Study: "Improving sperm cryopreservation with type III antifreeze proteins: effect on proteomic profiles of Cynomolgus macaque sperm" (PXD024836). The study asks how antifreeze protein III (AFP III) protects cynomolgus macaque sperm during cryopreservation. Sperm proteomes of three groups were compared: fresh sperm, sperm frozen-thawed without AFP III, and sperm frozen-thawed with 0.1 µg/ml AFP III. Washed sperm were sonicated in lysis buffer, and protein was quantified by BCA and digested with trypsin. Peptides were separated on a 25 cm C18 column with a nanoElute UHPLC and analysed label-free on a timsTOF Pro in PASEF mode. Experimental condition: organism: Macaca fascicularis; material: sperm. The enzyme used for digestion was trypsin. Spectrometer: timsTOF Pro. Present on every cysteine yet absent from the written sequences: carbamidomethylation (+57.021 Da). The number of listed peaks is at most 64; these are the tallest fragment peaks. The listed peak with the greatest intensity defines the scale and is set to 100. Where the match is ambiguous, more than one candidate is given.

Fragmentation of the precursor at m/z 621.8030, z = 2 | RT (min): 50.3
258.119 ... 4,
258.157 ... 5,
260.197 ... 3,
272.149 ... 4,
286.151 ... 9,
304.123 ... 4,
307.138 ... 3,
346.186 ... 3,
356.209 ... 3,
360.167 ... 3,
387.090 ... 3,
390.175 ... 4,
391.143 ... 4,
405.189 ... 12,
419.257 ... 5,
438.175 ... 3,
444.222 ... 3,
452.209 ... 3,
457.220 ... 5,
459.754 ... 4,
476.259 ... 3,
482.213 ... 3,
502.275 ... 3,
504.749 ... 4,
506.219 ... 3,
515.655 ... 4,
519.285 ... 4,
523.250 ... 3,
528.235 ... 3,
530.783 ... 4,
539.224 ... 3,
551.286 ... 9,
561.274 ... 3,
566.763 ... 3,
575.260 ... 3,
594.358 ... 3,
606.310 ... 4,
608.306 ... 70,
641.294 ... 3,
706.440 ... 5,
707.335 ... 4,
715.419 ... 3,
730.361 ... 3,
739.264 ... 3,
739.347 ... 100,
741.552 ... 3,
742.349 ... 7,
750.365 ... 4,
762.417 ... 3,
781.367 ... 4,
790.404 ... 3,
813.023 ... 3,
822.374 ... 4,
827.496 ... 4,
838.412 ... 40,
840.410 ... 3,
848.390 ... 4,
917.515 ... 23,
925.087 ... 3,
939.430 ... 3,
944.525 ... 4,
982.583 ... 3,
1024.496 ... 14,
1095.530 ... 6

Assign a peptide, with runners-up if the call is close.
FAWVMGVNYR (99%)

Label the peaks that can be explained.
  258.119 int(AW)
  258.157 int(WV-CO)
  286.151 int(WV)
  405.189 b3
  551.286 y4
  608.306 y5
  739.347 y6
  838.412 y7
  1024.496 y8
  1095.530 y9

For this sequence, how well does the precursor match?
From the calculated m/z, 621.8081, an error of -8.1 ppm follows.

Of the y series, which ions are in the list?
y4, y5, y6, y7, y8 and y9.

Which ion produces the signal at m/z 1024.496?
The signal at m/z 1024.496 corresponds to y8, namely the last 8 residues (WVMGVNYR), charge 1+.

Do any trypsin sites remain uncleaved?
No missed sites.